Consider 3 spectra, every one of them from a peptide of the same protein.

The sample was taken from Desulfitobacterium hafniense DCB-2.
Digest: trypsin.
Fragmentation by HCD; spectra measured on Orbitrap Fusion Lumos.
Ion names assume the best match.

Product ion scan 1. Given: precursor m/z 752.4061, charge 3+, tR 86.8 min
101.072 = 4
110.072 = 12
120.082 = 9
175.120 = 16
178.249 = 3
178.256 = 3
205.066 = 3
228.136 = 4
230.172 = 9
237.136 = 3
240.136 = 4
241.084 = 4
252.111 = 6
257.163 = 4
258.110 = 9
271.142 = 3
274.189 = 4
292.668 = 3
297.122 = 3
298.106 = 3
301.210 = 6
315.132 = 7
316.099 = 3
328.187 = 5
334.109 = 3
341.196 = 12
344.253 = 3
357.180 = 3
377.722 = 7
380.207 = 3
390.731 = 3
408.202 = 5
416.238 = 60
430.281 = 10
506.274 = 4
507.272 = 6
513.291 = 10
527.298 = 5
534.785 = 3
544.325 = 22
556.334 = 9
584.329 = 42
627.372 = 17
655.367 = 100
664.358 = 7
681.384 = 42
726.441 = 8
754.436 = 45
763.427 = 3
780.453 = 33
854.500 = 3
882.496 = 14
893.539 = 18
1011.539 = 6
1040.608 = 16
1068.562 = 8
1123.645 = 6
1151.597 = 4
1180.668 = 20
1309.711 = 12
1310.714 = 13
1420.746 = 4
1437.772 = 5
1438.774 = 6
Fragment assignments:
m/z 101.072: imm. Q
m/z 110.072: imm. H
m/z 120.082: imm. F
m/z 175.120: y1
m/z 205.066: int GM[Oxidation]
m/z 228.136: int VQ
m/z 230.172: tag ion
m/z 237.136: int VH
m/z 240.136: int PAA
m/z 252.111: int HN
m/z 257.163: y2-NH3
m/z 258.110: int QE
m/z 271.142: int NGV
m/z 274.189: y2
m/z 297.122: int QEG-H2O
m/z 301.210: b1
m/z 315.132: int QEG
m/z 316.099: int EGM[Oxidation]-H2O
m/z 334.109: int EGM[Oxidation]
m/z 341.196: y6(2+)
m/z 357.180: int VQE
m/z 390.731: y7(2+)
m/z 408.202: int M[Oxidation]FL
m/z 416.238: b2
m/z 430.281: y4
m/z 513.291: b3
m/z 527.298: y5-NH3
m/z 544.325: y5
m/z 556.334: a4
m/z 584.329: b4
m/z 627.372: a5
m/z 655.367: b5
m/z 664.358: y6-NH3
m/z 681.384: y6
m/z 726.441: a6
m/z 754.436: b6
m/z 763.427: y7-NH3
m/z 780.453: y7
m/z 854.500: a7
m/z 882.496: b7
m/z 893.539: y8
m/z 1011.539: b8
m/z 1040.608: y9
m/z 1068.562: b9
m/z 1123.645: y10-CH4SO
m/z 1151.597: b10-CH4SO
m/z 1180.668: y11-CH4SO
m/z 1309.711: y12-CH4SO
m/z 1310.714: y12-CH4SO 13C
m/z 1437.772: y13-CH4SO
m/z 1438.774: y13-CH4SO 13C
Proposed peptide: [TMT6plex]-ADPAAVQEGM[Oxidation]FLVHNGVVR - very high, 99%

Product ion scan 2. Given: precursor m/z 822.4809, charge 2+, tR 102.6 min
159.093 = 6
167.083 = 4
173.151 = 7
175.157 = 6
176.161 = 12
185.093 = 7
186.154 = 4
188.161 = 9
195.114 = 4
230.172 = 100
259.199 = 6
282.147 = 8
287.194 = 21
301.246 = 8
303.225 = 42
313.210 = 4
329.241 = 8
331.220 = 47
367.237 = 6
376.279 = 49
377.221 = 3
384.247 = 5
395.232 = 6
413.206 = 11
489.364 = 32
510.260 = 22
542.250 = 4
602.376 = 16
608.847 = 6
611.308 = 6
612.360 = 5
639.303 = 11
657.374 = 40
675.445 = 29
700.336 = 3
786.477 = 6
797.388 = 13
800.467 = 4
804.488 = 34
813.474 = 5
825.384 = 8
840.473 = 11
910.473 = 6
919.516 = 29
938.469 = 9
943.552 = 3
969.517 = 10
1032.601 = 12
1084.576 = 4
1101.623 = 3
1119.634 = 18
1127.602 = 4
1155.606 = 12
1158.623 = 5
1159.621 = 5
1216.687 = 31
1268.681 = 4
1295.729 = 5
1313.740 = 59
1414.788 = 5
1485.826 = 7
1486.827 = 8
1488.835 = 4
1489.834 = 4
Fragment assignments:
m/z 159.093: imm. W
m/z 167.083: int PS-H2O
m/z 185.093: int PS
m/z 195.114: int PP
m/z 230.172: tag ion
m/z 282.147: int PPS
m/z 303.225: a1
m/z 331.220: b1
m/z 376.279: y1
m/z 395.232: int PPSI
m/z 413.206: int PSID
m/z 489.364: y2
m/z 510.260: int PPSID
m/z 542.250: int PSIDE
m/z 608.847: y8(2+)
m/z 612.360: b4
m/z 639.303: int PPSIDE
m/z 657.374: y9(2+)
m/z 675.445: y3
m/z 786.477: y4-H2O
m/z 804.488: y4
m/z 813.474: p-H2O(2+)
m/z 840.473: b6
m/z 919.516: y5
m/z 969.517: b7
m/z 1032.601: y6
m/z 1101.623: y7-H2O
m/z 1119.634: y7
m/z 1127.602: a8
m/z 1155.606: b8
m/z 1216.687: y8
m/z 1268.681: b9
m/z 1295.729: y9-H2O
m/z 1313.740: y9
Proposed peptide: [TMT6plex]-TPPSIDEWLK[TMT6plex] - very high, 99%

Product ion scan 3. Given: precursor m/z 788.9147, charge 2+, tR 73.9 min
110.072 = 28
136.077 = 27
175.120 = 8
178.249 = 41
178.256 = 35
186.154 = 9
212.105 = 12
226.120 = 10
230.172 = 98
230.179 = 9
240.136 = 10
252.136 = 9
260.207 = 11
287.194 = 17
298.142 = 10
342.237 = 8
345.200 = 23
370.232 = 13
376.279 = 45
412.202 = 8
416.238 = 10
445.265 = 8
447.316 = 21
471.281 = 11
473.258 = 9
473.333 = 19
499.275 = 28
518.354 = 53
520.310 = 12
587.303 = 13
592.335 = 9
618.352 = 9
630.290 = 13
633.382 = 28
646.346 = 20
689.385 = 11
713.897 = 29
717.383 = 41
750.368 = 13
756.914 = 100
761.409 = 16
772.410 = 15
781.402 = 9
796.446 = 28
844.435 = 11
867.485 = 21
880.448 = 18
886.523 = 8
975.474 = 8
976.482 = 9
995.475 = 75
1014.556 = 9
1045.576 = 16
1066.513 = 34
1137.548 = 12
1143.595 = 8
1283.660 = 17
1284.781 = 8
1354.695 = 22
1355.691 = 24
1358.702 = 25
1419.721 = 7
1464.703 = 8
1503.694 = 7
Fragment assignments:
m/z 136.077: imm. Y
m/z 230.172: tag ion
m/z 287.194: b1
m/z 370.232: b2-CH4SO
m/z 376.279: y1
m/z 447.316: y2
m/z 499.275: b3-CH4SO
m/z 518.354: y3
m/z 633.382: y4
m/z 646.346: b4-CH4SO
m/z 717.383: b5-CH4SO
m/z 756.914: p-CH4SO(2+)
m/z 796.446: y5
m/z 867.485: y6
m/z 880.448: b6-CH4SO
m/z 995.475: b7-CH4SO
m/z 1014.556: y7
m/z 1066.513: b8-CH4SO
m/z 1137.548: b9-CH4SO
m/z 1143.595: y8
Proposed peptide: [TMT6plex]-GM[Oxidation]EFAYDAAK[TMT6plex] - very high, 99%

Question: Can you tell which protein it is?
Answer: Molybdopterin converting factor, subunit 2 (Dhaf_0984, B8FYF7).

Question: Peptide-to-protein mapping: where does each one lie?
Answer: TPPSIDEWLK (9-18), ADPAAVQEGMFLVHNGVVR (22-40), GMEFAYDAAK (59-68).

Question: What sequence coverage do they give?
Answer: 39 of 135 residues covered (29%).